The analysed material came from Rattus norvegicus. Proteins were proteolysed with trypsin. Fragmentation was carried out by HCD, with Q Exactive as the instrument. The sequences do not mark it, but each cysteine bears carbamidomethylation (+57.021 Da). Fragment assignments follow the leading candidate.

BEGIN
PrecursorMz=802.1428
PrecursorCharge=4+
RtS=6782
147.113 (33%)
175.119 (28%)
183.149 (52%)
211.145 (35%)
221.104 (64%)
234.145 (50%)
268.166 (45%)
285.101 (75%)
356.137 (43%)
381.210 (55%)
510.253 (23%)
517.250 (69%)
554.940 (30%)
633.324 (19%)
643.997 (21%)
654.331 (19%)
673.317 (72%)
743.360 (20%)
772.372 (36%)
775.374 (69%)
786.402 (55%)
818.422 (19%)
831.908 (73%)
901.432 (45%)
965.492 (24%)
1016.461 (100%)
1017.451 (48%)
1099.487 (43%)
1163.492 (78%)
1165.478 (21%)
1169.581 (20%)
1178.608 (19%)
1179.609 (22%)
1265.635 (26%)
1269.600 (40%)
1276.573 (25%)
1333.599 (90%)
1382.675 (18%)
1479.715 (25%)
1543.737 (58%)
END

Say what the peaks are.
y8 at 1016.46, y11 at 1333.60, y9 at 1163.49, b2 at 285.10, b15^2+ at 831.91, y5 at 673.32, b14^3+ at 517.25, b14^2+ at 775.37, b2-CH4SO at 221.10, y13 at 1543.74, y6 at 786.40, y3 at 381.21, int(LP-CO) at 183.15, y2 at 234.15, int(PLG) at 268.17, y7 at 901.43, b3 at 356.14, y9-CH4SO at 1099.49, y11-CH4SO at 1269.60, y13^2+ at 772.37, int(LP) at 211.15, y1 at 147.11, b15^3+ at 554.94, y10 at 1276.57, b18^2+ at 965.49, y4 at 510.25, b18^3+ at 644.00, b11 at 1169.58, y12-CH4SO at 1382.68

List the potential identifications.
  M[Oxidation]HAAYIRPGGVHQDLPLGLM[Oxidation]DDIYEFSK (high, 99%)

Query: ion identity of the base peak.
The identity of the m/z 1016.461 peak is y8: the last 8 residues (DDIYEFSK), charge 1+.

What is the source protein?
NADH dehydrogenase [ubiquinone] iron-sulfur protein 2, mitochondrial (Ndufs2, Q641Y2), residues 222 to 249; it is shared, with other genes numbering 1.